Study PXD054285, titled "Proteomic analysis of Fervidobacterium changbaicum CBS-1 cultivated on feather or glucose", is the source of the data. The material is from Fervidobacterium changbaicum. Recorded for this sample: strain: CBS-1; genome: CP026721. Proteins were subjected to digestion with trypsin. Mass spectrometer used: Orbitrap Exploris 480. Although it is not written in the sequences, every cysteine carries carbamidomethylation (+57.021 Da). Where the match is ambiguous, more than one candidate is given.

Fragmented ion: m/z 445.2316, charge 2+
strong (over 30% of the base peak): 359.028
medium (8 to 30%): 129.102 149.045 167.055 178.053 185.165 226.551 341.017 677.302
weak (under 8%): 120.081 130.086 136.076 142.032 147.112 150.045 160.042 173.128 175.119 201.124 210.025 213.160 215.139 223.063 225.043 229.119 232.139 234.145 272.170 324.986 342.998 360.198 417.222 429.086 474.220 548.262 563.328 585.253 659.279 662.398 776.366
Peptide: IVEMGGAGR, probability 99%
Molecular formula: C36H64N12O12S; Mass error: -0.1 ppm; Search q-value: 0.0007; Neutral mass: 888.449 Da
Assignments: 175.119 (y1) | 185.165 (a2) | 213.160 (b2) | 232.139 (y2) | 360.198 (y4) | 417.222 (y5) | 548.262 (y6) | 677.302 (y7) | 776.366 (y8)